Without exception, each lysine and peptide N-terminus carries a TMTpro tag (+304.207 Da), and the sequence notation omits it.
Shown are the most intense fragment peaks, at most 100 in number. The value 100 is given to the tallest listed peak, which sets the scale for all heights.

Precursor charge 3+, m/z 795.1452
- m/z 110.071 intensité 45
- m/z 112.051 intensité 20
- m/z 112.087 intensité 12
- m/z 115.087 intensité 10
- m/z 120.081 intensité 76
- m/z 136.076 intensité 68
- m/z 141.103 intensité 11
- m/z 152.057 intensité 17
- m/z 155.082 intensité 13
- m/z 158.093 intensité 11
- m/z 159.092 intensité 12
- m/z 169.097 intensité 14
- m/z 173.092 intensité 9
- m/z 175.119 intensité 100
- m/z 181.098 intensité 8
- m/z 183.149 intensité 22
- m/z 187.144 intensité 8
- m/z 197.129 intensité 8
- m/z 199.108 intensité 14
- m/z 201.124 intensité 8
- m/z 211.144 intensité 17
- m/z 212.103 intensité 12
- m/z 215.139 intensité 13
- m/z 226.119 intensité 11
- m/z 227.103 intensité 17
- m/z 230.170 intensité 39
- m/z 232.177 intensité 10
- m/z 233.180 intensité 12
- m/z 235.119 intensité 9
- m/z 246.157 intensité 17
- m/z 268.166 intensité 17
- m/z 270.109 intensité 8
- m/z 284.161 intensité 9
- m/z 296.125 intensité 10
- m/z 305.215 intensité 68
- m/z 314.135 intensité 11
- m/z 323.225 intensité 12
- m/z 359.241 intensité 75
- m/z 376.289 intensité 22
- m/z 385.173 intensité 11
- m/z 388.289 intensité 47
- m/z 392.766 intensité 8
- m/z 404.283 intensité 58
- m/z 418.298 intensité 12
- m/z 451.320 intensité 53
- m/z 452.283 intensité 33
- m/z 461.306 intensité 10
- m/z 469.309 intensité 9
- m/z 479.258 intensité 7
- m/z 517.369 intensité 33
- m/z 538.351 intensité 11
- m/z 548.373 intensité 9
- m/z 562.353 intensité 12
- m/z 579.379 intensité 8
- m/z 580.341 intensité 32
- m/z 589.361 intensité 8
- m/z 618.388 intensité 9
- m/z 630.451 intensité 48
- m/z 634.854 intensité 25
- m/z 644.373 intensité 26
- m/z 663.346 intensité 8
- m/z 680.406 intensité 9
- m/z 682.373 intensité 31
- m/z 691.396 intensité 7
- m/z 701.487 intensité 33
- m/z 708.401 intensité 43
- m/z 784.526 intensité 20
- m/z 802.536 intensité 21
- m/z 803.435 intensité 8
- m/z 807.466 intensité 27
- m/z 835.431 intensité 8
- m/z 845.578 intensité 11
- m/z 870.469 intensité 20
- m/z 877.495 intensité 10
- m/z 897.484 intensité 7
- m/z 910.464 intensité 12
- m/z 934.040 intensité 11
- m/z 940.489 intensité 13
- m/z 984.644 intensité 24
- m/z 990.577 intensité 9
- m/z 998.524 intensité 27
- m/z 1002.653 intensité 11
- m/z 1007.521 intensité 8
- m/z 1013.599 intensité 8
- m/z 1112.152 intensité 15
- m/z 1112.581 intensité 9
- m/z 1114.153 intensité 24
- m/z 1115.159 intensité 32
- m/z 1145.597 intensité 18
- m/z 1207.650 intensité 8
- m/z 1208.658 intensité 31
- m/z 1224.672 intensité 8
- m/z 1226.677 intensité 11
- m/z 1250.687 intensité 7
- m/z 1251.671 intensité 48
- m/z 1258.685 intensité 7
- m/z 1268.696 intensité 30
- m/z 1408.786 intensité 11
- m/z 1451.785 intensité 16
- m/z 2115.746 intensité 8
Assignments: y1 +R 175.119, y2 +A 246.157, y3 +I 359.241, y8(2+) 479.258, y11 +PIT 1268.696, y11(2+) 634.854, y12(2+) +I 691.396, y16(2+) 877.495, y17(2+) +L 934.040, y18(2+) +L 990.577, b1 +V 404.283, b2 +L 517.369, b3 +L 630.451, b4 +A 701.487, b5 +T 802.536, b7 +LS 1002.653, y1-17 158.093, y8-17 940.489, y11-18 1250.687, y11-17 1251.671, y13-17 1451.785, b5-18 784.526, b7-18 984.644, a1 376.289, Imm-R-17 112.087, intact tag 305.215
Top candidate: VLLATLSIPITPERTDIAR (high)
PTMs: only the fixed ones
Chemical formula: C101[13C]7H188N26[15N]2O31
Mass error: -1.4 ppm
Cleavages seen: 11 of 18
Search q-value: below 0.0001
Protein match: Eukaryotic translation initiation factor 3 subunit A (EIF3A, Q14152)
Residues: 322-340
Species: Homo sapiens
Measured neutral mass: 2382.414 Da
Order not shown by the fragments: L6-S7, P9-T11, P12-D16

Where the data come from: The specimen is from Homo sapiens. For digestion, trypsin was used. Instrument = Orbitrap Exploris 480; fragmentation = HCD.